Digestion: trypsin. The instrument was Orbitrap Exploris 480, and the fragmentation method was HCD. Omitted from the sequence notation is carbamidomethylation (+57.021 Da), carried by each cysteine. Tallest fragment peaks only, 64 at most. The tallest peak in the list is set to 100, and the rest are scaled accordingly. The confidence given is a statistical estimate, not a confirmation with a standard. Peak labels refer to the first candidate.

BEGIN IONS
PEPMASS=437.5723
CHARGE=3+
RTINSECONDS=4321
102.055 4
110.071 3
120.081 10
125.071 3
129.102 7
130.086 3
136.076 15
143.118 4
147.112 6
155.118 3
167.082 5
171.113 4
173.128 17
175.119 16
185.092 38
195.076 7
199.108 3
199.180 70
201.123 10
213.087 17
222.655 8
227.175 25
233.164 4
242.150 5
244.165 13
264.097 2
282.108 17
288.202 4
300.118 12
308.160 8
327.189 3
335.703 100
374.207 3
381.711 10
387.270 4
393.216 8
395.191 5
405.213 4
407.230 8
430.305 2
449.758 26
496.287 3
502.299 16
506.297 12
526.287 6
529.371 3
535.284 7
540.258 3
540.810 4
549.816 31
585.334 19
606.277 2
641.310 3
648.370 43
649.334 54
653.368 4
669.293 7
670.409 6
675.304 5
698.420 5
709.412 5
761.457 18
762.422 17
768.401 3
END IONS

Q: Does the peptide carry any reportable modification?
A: No, nothing to report.

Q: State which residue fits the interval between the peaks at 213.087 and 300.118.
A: The spacing comes out at 87.031. That corresponds to serine (S), residue mass 87.032.

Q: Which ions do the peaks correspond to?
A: 175.119 -> y1 +R | 222.655 -> y3++ +IR | 335.703 -> y5++ +PE | 393.216 -> y6++ +D | 449.758 -> y7++ +L | 506.297 -> y8++ +I | 549.816 -> y9++ +S | 213.087 -> b2 +DP | 300.118 -> b3 +S | 526.287 -> b5 +IL | 641.310 -> b6 +D | 653.368 -> y5-NH3 | 327.189 -> y5-NH3++ | 768.401 -> y6-NH3 | 540.810 -> y9-H2O++ | 195.076 -> b2-H2O | 282.108 -> b3-H2O | 395.191 -> b4-H2O | 185.092 -> a2 | 173.128 -> SI-CO internal | 199.180 -> IL-CO internal | 201.123 -> SI internal | 227.175 -> IL internal | 496.287 -> PEIR internal | 102.055 -> imm. E

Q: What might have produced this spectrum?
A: DPSILDPEIRR, 99%

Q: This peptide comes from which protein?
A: Protease II (ptrB, Q1MJK3, Rhizobium johnstonii), residues 45 to 55; number of other genes with the same peptide: 14.